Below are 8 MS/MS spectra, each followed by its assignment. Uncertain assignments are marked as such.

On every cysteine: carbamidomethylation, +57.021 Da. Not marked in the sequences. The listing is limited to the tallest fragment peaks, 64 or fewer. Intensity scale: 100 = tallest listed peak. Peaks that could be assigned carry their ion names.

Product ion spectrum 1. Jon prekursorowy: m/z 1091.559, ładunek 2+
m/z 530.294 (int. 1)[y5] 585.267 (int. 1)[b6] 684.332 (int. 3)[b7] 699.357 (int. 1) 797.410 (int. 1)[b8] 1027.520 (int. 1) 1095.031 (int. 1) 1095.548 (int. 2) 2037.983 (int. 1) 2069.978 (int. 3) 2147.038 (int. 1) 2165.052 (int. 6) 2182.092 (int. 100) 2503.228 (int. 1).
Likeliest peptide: PSQSANVLGEAQKLNDSQAPK, uncertain

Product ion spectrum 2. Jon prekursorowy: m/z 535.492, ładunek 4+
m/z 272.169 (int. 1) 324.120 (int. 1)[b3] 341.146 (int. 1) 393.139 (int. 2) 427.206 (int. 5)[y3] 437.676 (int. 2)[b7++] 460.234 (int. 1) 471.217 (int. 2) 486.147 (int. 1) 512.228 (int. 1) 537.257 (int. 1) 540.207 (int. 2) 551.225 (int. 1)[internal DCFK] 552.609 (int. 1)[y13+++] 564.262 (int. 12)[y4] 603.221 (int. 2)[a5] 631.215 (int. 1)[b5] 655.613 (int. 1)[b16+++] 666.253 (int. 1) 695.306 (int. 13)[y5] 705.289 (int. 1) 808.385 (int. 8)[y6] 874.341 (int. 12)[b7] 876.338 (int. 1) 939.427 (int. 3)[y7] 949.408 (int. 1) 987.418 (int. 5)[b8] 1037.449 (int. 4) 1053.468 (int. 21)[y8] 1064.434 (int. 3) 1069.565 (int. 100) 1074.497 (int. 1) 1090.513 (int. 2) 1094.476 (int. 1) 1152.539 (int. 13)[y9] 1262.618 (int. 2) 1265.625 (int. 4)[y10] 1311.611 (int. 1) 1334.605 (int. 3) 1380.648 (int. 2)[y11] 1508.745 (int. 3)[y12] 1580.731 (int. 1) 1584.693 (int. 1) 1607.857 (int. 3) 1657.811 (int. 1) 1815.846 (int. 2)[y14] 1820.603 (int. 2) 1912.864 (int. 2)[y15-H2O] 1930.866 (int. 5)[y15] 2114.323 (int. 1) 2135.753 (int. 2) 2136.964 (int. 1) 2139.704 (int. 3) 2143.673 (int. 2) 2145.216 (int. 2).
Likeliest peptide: E(-h2o)PDCFKDIVNMLMHHDR, uncertain; else EPD(-h2o)CFKDIVNMLMHHDR, outside chance
These differ only in where the modification sits.

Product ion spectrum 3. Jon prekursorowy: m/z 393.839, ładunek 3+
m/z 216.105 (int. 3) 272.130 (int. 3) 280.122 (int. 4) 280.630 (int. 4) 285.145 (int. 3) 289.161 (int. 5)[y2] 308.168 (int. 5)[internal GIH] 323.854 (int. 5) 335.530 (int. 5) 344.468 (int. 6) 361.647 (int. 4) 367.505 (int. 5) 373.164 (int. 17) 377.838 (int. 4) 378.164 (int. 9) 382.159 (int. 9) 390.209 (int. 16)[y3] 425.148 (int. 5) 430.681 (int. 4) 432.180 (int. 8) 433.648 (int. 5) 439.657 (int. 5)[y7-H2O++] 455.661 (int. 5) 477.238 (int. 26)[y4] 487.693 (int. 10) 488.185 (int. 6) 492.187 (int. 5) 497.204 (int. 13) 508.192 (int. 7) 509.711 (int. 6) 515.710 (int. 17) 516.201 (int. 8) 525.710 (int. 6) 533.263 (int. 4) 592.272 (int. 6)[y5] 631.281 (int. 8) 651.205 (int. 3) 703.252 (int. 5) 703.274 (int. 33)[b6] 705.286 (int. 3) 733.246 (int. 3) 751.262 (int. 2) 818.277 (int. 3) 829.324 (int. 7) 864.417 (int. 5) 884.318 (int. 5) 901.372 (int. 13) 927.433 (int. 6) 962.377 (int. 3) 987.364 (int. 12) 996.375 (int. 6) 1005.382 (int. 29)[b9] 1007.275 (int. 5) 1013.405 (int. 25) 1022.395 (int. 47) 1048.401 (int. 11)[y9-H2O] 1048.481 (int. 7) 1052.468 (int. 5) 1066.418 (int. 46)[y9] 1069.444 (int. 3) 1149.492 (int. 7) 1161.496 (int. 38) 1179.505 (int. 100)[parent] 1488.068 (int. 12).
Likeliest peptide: LGIHEDSTNR, carrying a calcium ion in place of two protons (+37.947 Da) at an undetermined site, probable

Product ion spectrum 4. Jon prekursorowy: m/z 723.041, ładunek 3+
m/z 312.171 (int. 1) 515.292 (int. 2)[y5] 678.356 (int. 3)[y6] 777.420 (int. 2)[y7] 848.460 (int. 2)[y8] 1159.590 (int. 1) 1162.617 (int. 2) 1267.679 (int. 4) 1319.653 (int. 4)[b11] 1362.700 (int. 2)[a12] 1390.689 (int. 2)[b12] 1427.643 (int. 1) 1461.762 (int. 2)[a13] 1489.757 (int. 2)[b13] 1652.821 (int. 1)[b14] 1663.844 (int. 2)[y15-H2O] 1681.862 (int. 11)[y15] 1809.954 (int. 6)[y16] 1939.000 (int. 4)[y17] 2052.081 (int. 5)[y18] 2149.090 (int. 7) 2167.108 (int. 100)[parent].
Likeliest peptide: DLEKPFLLPVEAVYSVPGR + a calcium ion in place of two protons (+37.947 Da) (site open), uncertain

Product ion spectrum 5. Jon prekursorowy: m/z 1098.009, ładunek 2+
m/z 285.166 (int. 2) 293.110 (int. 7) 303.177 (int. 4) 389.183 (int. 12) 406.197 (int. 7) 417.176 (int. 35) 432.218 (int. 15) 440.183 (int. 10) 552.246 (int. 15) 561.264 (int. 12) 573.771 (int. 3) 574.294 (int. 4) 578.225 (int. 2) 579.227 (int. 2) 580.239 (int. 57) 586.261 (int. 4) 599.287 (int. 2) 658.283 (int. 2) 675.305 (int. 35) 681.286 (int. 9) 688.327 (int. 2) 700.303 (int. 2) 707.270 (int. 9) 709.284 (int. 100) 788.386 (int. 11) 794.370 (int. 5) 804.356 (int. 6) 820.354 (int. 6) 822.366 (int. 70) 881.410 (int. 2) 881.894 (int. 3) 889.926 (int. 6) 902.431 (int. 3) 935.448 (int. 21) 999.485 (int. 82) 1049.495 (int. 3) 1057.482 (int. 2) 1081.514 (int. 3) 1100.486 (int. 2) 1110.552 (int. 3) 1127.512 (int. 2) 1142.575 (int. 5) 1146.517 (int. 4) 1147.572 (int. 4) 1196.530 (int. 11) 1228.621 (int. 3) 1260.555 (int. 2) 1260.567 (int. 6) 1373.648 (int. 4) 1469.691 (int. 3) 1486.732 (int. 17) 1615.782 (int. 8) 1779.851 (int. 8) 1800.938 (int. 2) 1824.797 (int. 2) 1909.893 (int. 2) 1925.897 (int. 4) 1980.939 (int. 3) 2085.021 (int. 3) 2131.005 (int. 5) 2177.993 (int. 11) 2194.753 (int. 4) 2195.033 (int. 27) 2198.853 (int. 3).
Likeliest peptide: no confident match

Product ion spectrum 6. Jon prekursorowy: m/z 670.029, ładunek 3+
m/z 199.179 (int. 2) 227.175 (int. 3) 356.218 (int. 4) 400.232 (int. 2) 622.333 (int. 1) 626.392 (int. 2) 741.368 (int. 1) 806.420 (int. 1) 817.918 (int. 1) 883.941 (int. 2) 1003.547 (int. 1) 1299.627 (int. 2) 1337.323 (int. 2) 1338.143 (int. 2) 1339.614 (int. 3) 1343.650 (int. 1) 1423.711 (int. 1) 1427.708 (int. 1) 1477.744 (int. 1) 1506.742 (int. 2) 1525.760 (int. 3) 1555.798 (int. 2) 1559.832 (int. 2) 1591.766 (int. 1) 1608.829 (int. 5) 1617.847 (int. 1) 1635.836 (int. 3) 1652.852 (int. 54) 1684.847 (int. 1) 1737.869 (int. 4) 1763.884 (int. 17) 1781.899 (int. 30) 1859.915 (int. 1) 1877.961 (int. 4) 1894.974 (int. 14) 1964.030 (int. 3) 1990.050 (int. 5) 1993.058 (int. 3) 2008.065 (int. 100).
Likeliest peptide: unassigned

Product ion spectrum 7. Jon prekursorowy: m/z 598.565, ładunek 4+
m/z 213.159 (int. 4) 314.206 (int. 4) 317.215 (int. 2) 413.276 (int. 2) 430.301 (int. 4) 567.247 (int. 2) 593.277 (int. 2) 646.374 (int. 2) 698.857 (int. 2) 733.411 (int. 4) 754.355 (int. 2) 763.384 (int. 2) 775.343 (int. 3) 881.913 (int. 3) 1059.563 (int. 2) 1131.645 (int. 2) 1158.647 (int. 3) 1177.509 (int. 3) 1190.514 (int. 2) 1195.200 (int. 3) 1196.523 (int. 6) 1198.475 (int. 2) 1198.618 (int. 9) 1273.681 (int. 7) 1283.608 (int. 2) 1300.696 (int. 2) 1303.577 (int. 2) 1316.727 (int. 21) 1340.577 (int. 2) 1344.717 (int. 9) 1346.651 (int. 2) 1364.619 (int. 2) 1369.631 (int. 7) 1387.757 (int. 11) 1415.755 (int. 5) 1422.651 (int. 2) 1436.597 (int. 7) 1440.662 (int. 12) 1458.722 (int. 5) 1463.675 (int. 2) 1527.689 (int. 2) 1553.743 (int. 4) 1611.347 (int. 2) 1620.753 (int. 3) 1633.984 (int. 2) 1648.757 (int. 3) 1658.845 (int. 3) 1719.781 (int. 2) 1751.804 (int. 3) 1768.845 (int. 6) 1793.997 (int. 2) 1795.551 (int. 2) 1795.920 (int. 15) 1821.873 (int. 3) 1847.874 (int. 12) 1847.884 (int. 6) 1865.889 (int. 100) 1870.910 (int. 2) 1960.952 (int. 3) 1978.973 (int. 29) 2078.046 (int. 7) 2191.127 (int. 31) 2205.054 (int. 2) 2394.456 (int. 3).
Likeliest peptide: none found

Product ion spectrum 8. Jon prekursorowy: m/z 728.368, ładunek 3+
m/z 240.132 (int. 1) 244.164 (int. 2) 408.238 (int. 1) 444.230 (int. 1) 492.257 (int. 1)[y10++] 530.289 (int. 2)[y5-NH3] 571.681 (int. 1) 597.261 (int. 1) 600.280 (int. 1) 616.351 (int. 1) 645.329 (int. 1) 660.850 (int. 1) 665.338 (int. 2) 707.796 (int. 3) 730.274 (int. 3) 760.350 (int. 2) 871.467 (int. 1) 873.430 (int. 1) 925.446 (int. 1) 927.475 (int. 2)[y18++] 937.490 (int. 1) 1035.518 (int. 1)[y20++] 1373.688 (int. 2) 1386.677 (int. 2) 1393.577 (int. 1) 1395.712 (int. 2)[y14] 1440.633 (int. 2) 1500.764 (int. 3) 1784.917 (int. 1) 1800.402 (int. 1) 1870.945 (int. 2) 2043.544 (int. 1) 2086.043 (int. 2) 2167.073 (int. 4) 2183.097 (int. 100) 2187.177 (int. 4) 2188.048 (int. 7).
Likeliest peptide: LESEETVVLEAHGGQGTIQVS, uncertain

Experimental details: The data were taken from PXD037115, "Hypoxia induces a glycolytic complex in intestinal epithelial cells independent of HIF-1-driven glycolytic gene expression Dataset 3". Sample source (organism): Homo sapiens. Proteolysis: trypsin. The experiment used Q Exactive as its mass spectrometer. Fragments with a clear isotope pattern were recalculated as singly charged ions.